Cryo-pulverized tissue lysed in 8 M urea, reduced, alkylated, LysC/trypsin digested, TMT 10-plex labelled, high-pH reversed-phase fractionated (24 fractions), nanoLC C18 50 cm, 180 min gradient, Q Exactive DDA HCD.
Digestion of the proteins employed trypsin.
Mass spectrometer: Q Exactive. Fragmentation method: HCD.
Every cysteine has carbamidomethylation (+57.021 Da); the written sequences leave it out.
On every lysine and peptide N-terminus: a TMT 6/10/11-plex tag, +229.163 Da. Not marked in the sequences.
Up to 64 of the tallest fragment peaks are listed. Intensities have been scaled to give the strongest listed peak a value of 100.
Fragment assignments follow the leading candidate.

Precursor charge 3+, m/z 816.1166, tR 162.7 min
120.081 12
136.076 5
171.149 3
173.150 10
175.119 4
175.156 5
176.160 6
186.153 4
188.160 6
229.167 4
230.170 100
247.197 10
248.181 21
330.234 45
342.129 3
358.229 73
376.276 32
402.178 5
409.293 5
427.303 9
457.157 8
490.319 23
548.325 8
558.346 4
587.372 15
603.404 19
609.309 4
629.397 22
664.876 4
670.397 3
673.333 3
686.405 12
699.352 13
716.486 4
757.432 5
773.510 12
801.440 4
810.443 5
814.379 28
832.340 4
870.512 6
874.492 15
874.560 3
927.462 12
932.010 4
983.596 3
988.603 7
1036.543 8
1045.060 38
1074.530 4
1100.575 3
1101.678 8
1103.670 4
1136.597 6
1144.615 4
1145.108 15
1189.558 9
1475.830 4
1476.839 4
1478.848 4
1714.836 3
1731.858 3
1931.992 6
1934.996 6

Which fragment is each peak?
376.276 = y(1) +K, 490.319 = y(2) +N, 603.404 = y(3) +L, 716.486 = y(4) +I, 773.510 = y(5) +G, 874.560 = y(6) +T, 988.603 = y(7) +N, 1101.678 = y(8) +L, 629.397 = y(9)(2+) +R, 874.492 = y(13)(2+), 932.010 = y(14)(2+) +D, 1045.060 = y(16)(2+) +PE, 358.229 = b(1) +Q, 699.352 = b(4) +PED, 814.379 = b(5) +D, 927.462 = b(6) +L, 1074.530 = b(7) +F, 1189.558 = b(8) +D, 673.333 = b(9)(2+) +R, 1036.543 = y(16)-17(2+), 330.234 = a(1), 810.443 = p-17(3+), 342.129 = int. PED, 457.157 = int. PEDD, 120.081 = Imm-F, 230.170 = whole tag

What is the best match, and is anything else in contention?
QPEDDLFDRLNTGILNK - very strong

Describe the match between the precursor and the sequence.
Error +0.4 ppm vs. calculated m/z 816.1163.